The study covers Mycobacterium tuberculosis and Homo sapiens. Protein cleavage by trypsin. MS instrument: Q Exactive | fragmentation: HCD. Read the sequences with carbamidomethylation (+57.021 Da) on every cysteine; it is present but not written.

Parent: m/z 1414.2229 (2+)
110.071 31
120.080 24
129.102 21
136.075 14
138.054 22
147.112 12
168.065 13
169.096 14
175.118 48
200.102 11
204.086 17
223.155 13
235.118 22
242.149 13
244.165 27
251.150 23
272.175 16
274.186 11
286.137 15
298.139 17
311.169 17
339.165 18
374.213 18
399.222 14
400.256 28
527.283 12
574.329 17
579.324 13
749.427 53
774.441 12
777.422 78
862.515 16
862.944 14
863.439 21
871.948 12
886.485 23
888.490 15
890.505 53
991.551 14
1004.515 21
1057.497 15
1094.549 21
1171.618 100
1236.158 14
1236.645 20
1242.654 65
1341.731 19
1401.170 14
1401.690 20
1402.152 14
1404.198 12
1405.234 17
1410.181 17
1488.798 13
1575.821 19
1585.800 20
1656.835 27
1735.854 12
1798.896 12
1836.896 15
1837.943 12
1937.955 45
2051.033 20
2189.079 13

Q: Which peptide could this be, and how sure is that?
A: LQDGLLHITTCSFVAPWNSLSLAQR, secure

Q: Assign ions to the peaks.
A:
  110.071 imm(H)
  120.080 imm(F)
  169.096 int(AP)
  175.118 y1
  200.102 int(AQ)
  223.155 int(LH-CO)
  242.149 b2
  251.150 int(LH)
  286.137 int(DGL)
  339.165 b3-H2O
  374.213 y3
  399.222 int(DGLL)
  527.283 b5
  574.329 y5
  749.427 a7
  774.441 y7
  777.422 b7
  862.515 a8
  888.490 y8
  890.505 b8
  991.551 b9
  1094.549 y19^2+
  1171.618 y10
  1242.654 y11
  1341.731 y12
  1405.234 prec-H2O^2+
  1488.798 y13
  1575.821 y14
  1585.800 b14
  1656.835 b15
  1735.854 y15
  1836.896 y16
  1937.955 y17
  2051.033 y18

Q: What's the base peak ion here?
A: At m/z 1171.618 the ion is y10, which denotes the last 10 residues (PWNSLSLAQR), charge 1+.